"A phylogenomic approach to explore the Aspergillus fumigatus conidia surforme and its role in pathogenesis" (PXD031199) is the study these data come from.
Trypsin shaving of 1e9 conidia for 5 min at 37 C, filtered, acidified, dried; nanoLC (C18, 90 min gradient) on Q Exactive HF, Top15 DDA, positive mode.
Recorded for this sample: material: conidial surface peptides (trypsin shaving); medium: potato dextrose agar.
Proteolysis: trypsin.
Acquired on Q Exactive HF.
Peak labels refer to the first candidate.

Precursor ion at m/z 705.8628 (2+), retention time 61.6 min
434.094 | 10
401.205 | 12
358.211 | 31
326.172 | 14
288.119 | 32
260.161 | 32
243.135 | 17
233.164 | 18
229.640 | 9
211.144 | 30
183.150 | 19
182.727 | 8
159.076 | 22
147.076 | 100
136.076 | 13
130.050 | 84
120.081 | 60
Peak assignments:
| m/z | ion |
|---|---|
| 147.076 | y1 |
| 260.161 | y2 |
| 159.076 | b2 |
| 288.119 | b3 |
| 401.205 | b4 |
| 130.050 | y1-NH3 |
| 243.135 | y2-NH3 |
| 183.150 | internal PL-CO |
| 211.144 | internal PL |
| 358.211 | internal PLF |
| 120.081 | immonium F |
| 136.076 | immonium Y |
ID: TGEIETYPLFLQ
P(correct): 0.80
Observed mass: 1409.711 Da